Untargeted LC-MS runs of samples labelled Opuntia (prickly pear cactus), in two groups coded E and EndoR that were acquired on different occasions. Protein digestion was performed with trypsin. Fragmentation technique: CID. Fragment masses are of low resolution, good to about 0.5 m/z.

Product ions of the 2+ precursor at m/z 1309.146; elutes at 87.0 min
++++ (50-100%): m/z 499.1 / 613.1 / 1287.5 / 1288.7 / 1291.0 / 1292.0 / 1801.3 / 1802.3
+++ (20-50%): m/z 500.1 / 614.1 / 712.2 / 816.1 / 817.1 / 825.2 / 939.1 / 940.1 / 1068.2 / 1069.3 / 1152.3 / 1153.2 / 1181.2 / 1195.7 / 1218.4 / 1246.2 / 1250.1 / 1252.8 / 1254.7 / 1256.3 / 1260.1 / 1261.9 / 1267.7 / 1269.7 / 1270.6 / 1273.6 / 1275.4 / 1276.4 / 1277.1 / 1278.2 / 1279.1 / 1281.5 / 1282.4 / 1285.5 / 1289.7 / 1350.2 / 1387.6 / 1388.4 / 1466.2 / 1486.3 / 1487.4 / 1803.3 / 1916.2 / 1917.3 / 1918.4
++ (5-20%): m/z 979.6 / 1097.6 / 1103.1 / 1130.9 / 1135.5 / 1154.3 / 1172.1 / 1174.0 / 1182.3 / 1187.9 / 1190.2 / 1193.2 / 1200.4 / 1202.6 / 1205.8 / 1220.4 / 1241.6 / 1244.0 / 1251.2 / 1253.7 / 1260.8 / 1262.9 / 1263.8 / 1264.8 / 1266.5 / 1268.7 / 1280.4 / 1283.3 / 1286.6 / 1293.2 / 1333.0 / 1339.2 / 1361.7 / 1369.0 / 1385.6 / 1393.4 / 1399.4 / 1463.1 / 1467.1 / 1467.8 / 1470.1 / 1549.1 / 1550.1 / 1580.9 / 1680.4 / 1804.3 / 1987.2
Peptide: LGSALMQDPSMSSMLENLVNPVQR, 90%
PTMs: none | Matched intensity: 20% | Bonds covered: 10 of 23 | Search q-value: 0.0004 | Observed mass: 2616.277 Da
Labelled peaks: 499.1 is y4; 613.1 is y5; 712.2 is y6; 825.2 is y7; 939.1 is y8; 1068.2 is y9; 1181.2 is y10; 1399.4 is y12; 1252.8 is y23^2; 816.1 is b8; 1218.4 is b12; 1200.4 is b12-H2O; 500.1 is y4 isotope; 614.1 is y5 isotope; 940.1 is y8 isotope; 1182.3 is y10 isotope